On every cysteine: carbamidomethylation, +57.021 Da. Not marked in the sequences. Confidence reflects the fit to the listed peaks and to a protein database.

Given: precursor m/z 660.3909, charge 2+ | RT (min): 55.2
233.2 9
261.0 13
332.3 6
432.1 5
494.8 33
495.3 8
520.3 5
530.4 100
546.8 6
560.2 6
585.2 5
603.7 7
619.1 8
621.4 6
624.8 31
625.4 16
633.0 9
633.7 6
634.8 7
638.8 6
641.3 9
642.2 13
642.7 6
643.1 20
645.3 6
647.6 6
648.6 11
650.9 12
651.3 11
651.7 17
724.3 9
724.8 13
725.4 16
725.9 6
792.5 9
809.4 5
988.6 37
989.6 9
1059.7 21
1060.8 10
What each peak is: y10^2+ at 530.4, y9 at 988.6, y9^2+ at 494.8, y10 at 1059.7, p-H2O^2+ at 651.7, b2 at 261.0, y10 iso1 at 1060.8, a2 at 233.2, y7 at 792.5, y9 iso1 at 989.6, y6 at 645.3, b3 at 332.3
Leading candidate: FIAPVFADLAKK (90%)
Theoretical neutral mass: 1318.7649 Da; Mass error: +1.8 ppm; Share of listed intensity explained: 50%; Bonds covered: 4 of 11; Protein match: Thioredoxin H3 (TRX3, Q42403); Protein positions: 44-55; Organism: Arabidopsis thaliana; Observed mass: 1318.767 Da; Order not fixed by the main ion series: F1-I2, P4-V5, A7-K12

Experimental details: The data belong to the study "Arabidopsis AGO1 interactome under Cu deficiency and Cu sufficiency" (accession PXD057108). The biological material was derived from Arabidopsis thaliana. Seedlings grown 12 days on Cu-sufficient or Cu-deficient plates; TST-AGO1 complexes purified on Strep-Tactin XT; short SDS-PAGE, in-gel trypsin digestion, C18 desalting; nanoLC C18 60 min gradient, Orbitrap Fusion positive DDA Top50 with CID ion-trap MS/MS. Sample conditions: strain: Col-0; material: seedlings; time: 12 days growth; extract: Strep-Tactin affinity purification of TST-AGO1 complexes. Proteins were cut into peptides with trypsin. Spectra were recorded on Orbitrap Fusion using CID fragmentation. Low-resolution MS/MS; allow 0.5 m/z on fragment masses.